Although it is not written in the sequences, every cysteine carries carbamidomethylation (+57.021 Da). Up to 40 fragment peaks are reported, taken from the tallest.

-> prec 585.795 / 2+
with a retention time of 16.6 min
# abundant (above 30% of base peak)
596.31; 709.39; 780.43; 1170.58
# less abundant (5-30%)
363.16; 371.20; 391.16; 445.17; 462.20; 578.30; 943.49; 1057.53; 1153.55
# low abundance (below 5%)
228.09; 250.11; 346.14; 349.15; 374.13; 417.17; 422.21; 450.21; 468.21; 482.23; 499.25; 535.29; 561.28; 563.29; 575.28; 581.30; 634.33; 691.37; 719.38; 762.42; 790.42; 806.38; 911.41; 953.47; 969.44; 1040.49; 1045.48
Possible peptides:
1. (ac)-ANYALPQSHK: confident
PTMs: acetylation on the N-terminus; Molecular formula: C52H79N15O16; Monoisotopic mass: 1169.5829 Da; Share of listed intensity explained: 89%; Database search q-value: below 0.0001; From protein: Serine hydroxymethyltransferase (PDIGIT_LOCUS11891, A0A9W4UPI5); Residues: 2-11; Species: Periconia digitata; Observed mass: 1169.575 Da
Ion assignments: 228.09 b2, 349.15 internal-NYA, 363.16 a3, 371.20 y3, 374.13 b3-NH3, 391.16 b3, 445.17 b4-NH3, 450.21 internal-PQSH, 462.20 b4, 482.23 y4-NH3, 499.25 y4, 575.28 b5, 578.30 y5-H2O, 596.31 y5, 691.37 y6-H2O, 709.39 y6, 762.42 y7-H2O, 780.43 y7, 943.49 y8, 1040.49 y9-NH3, 1057.53 y9, 1170.58 parent

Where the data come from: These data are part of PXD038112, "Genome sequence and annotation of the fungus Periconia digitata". The origin of the sample is Periconia digitata. Experimental condition: strain: Y3 (CNCM I-4278); material: mycelium. Enzyme: trypsin. Instrument = timsTOF Pro.